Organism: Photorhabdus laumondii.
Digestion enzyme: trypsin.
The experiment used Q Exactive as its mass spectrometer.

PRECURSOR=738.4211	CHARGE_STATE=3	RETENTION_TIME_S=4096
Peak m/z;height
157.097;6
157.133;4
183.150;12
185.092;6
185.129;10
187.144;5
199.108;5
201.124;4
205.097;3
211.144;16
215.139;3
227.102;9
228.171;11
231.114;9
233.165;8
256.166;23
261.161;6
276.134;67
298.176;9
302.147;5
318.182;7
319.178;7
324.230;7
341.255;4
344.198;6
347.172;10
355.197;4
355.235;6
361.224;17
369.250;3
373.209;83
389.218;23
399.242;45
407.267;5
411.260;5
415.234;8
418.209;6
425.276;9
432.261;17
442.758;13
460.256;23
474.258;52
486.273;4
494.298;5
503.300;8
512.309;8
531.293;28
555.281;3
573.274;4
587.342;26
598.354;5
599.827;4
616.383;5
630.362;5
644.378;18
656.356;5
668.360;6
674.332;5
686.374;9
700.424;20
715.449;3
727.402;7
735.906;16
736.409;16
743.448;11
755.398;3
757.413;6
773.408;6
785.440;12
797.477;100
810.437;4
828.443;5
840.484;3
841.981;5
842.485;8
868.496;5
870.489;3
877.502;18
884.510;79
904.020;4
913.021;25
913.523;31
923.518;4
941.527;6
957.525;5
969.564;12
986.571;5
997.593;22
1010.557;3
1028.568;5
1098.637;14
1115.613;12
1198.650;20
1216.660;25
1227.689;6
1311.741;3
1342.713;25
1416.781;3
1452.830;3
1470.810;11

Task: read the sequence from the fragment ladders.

The precursor at m/z 738.4211 with charge 3+ has a neutral mass of 2212.241 Da.

y ions in order from the C-terminus, measured from water plus a proton (19.018):
y ion 373.209: +354.191 = a gap, not read here
y ion 474.258: +101.049 = T
y ion 587.342: +113.084 = L/I
y ion 700.424: +113.082 = L/I
y ion 797.477: +97.053 = P
y ion 884.510: +87.033 = S
y ion 997.593: +113.083 = L/I
y ion 1098.637: +101.044 = T
y ion 1227.689: +129.052 = E
y ion 1342.713: +115.024 = D
y ion 1470.810: +128.097 = K
From the end of the y ladder to the whole peptide (MH+): 742.44 = a gap, not read here

b ions, from the N-terminus, starting at a proton (1.007):
b ion 276.134: +275.127 = a gap that fits F + Q, or K + M(+15.99) (order open)
b ion 389.218: +113.084 = L/I
b ion 460.256: +71.038 = A
b ion 531.293: +71.037 = A
b ion 644.378: +113.085 = L/I
b ion 743.448: +99.070 = V
b ion 986.571: +243.123 = a gap that fits D + K, or R + S (order open)
b ion 1115.613: +129.042 = E
b ion 1216.660: +101.047 = T
b ion 1416.781: +200.121 = a gap that fits L/I + S, or T + V (order open)

Reading, N- to C-terminus: [275.127 Da]LAALVKDETLSPLLT[354.191 Da] (unresolved stretches are given as masses). Leu and Ile weigh the same, so both are written L.

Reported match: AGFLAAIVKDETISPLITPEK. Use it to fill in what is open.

- AGF: calculated 275.127, observed 275.127
- PEK: calculated 354.190, observed 354.191
Its calculated mass is 2212.235 Da, and the precursor gives 2212.241.

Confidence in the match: near certain, 99%
Annotated peaks: 797.48 is y7; 373.21 is y3; 884.51 is y8; 276.13 is b3; 474.26 is y4; 399.24 is y7 2+; 913.52 is y17 2+ M+1; 531.29 is b6; 587.34 is y5; 1216.66 is b12; 913.02 is y17 2+; 1342.71 is y12; 389.22 is b4; 460.26 is b5; 256.17 is internal-LAA; 997.59 is y9; 700.42 is y6; 1198.65 is b12-H2O; 877.50 is y16 2+; 644.38 is b7; 432.26 is a5; 361.22 is a4; 736.41 is y13 2+ M+1; 211.14 is internal-PL; 735.91 is y13 2+; 1098.64 is y10; 442.76 is y8 2+; 1115.61 is b11; 183.15 is internal-PL-CO; 785.44 is y14 2+; 228.17 is internal-VK; 743.45 is b8; 1470.81 is y13; 185.13 is internal-LA; 227.10 is internal-PE; 298.18 is internal-ISP; 425.28 is internal-PLIT; 233.17 is internal-FL-CO; 503.30 is a6; 842.49 is y15 2+ M+1; 318.18 is internal-GFL; 324.23 is internal-PLI; 355.24 is internal-AAIV; 1227.69 is y11; 757.41 is b15 2+; 185.09 is internal-SP; 261.16 is internal-FL; 157.10 is internal-SP-CO; 986.57 is b10; 841.98 is y15 2+; 411.26 is internal-ISPL; 616.38 is a7; 199.11 is internal-TP; 868.50 is y16-H2O 2+; 187.14 is internal-TI-CO; 201.12 is internal-IS; 157.13 is internal-LA-CO; 904.02 is y17-H2O 2+; 355.20 is y3-H2O; 341.26 is internal-IVK; 599.83 is b12-H2O 2+; 215.14 is internal-TI; 1311.74 is b13-H2O; 205.10 is internal-GF; 1416.78 is b14; 369.25 is internal-LAAI; 715.45 is a8